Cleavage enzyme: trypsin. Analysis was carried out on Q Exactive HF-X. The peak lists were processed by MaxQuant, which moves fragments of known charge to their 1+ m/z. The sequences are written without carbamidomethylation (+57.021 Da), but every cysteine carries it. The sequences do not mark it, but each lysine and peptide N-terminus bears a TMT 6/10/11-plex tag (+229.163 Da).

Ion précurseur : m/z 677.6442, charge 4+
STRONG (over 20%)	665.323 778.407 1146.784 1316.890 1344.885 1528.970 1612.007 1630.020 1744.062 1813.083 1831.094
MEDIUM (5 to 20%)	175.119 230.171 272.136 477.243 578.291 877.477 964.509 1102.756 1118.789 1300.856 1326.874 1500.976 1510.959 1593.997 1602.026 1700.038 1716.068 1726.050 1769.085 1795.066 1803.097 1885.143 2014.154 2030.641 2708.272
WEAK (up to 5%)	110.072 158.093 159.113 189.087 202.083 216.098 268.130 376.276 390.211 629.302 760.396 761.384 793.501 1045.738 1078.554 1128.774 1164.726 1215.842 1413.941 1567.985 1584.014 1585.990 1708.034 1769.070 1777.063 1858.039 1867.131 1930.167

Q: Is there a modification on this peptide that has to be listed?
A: No reportable modification.

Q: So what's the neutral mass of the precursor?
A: From (m/z − 1.00728) × 4 we get 2706.548 Da.

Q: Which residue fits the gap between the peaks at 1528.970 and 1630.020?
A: The peaks are 101.050 apart, matching threonine (T) with residue mass 101.048.

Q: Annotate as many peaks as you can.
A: 158.09 (y1-NH3); 175.12 (y1); 189.09 (ST internal); 202.08 (NS internal); 216.10 (TN internal); 230.17 (whole tag); 272.14 (y2-NH3); 390.21 (y3); 477.24 (y4); 578.29 (y5); 665.32 (y6); 760.40 (y7-H2O); 761.38 (y7-NH3); 778.41 (y7); 877.48 (y8); 964.51 (y9); 1045.74 (b3); 1078.55 (y10); 1118.79 (a4); 1128.77 (b4-H2O); 1146.78 (b4); 1316.89 (a6); 1326.87 (b6-H2O); 1344.89 (b6); 1500.98 (a8); 1510.96 (b8-H2O); 1528.97 (b8); 1602.03 (a9); 1612.01 (b9-H2O); 1630.02 (b9); 1716.07 (a10); 1726.05 (b10-H2O); 1744.06 (b10); 1803.10 (a11); 1813.08 (b11-H2O); 1831.09 (b11); 1930.17 (b12)

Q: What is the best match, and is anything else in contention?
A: KKTTPTPSTNSVLSTSTNR - firm

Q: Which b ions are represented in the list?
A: b3, b4, b6, b8, b9, b10, b11 and b12.

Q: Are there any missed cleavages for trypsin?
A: 2: after K1 and K2.

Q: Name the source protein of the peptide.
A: Serine/threonine-protein kinase MARK2 (MARK2, Q7KZI7), residues 464 to 482.